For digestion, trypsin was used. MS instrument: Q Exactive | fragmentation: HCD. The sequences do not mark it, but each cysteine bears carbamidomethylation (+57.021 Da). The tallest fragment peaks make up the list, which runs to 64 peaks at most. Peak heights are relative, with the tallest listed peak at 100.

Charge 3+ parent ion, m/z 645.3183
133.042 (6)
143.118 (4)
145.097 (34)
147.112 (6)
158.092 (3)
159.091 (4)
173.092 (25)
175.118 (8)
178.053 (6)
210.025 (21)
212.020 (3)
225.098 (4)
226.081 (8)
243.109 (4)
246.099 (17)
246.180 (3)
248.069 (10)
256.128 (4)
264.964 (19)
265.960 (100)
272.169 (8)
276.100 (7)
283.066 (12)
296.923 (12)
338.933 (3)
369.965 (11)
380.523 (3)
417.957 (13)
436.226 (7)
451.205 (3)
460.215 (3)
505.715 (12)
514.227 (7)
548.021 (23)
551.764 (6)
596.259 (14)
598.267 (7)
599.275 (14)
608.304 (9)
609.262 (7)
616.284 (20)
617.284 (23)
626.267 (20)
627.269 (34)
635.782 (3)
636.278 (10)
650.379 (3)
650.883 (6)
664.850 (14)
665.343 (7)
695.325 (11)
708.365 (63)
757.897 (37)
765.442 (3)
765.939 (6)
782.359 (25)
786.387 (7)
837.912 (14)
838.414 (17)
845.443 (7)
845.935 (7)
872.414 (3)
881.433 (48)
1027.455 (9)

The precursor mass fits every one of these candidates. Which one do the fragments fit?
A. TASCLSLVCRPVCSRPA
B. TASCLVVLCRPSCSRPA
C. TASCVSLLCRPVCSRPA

C, TASCVSLLCRPVCSRPA. Matched b and y fragment ions: 6 for A, 4 for B and 9 for C.

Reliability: almost certain
Fragment matches: 786.387 y7, 551.764 y9++, 608.304 y10++, 664.850 y11++, 708.365 y12++, 757.897 y13++, 837.912 y14++, 881.433 y15++, 173.092 b2, 872.414 y15-H2O++, 145.097 a2, 133.042 immonium C(cam), 838.414 y14++ isotope